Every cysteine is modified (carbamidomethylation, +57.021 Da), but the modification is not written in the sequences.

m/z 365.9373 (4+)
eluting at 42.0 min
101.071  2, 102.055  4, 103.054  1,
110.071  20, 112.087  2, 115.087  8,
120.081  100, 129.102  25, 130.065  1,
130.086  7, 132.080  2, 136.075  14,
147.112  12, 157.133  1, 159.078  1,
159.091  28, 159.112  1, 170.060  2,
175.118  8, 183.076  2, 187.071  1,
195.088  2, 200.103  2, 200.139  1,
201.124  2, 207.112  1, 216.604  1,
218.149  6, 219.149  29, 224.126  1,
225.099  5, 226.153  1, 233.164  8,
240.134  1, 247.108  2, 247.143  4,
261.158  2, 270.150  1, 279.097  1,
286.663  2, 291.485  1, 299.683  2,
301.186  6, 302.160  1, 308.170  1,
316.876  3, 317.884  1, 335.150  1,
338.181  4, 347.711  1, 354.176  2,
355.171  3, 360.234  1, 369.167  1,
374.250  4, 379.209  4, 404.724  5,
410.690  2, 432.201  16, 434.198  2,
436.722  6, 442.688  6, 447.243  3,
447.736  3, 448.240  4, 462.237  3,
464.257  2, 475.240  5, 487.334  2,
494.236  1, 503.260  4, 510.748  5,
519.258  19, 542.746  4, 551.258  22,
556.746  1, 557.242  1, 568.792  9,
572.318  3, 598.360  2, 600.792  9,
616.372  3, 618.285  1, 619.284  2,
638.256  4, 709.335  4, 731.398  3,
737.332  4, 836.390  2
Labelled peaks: {"147.112": "y1", "218.149": "y2", "464.257": "y4", "379.209": "y6^2", "436.722": "y7^2", "291.485": "y7^3", "494.236": "y8^2", "551.258": "y9^2", "600.792": "y10^2", "261.158": "b2", "129.102": "y1-18", "130.086": "y1-17", "200.139": "y2-18", "201.124": "y2-17", "301.186": "y3-64", "404.724": "y7-64^2", "462.237": "y8-64^2", "519.258": "y9-64^2", "542.746": "y9-17^2", "568.792": "y10-64^2", "233.164": "a2", "110.071": "imm. H", "112.087": "imm. R-17", "120.081": "imm. F"}
Candidates, best first:
* IFVNDDRHVM[Oxidation]AK	very high, 99%
Modified residues: oxidation on M10
Calculated monoisotopic mass: 1459.7242 Da
Error: -2.8 ppm
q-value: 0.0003
Residues whose order the peaks leave open: I1-F2, R7-H8, V9-M10

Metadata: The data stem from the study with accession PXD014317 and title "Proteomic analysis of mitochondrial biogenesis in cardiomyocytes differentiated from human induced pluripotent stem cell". The study's record names Homo sapiens and Mus musculus. The sample: material: iPSC-derived cardiomyocytes; time: day 13 of differentiation; extract: mitochondria-enriched protein extract. The protein sample was treated with trypsin for digestion. For these measurements the instrument was Q Exactive.